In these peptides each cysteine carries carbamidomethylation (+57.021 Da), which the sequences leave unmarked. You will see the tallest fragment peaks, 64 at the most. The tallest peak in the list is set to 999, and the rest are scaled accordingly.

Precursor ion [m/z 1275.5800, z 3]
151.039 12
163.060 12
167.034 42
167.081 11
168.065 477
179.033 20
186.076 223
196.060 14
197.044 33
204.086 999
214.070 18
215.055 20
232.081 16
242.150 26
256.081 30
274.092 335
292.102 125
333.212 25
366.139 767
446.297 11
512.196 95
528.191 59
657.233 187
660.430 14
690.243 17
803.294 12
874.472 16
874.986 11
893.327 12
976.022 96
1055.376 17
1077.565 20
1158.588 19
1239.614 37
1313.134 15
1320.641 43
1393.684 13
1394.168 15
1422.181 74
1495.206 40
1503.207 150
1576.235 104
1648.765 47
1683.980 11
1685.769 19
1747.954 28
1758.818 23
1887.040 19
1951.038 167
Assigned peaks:
168.065 ox HexNAc-2H2O
186.076 ox HexNAc-H2O
204.086 ox HexNAc
242.150 b2
333.212 y3
366.139 ox HexHexNAc
446.297 y4
512.196 ox HexHexNAcFuc
528.191 ox Hex2HexNAc
660.430 y6
874.472 Y0++
976.022 Y1++
1077.565 Y2++
1158.588 Y3++
1239.614 Y4++
1320.641 Y5++
1747.954 Y0
1951.038 Y1
Potential peptides:
1. LQLSNGNM(ox)TLTLLSVK plus an N-glycan near 2077 Da; its composition is open, 90%
Neutral mass: 3823.718 Da

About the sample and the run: Enzymatic digestion was performed using trypsin. These are HCD spectra.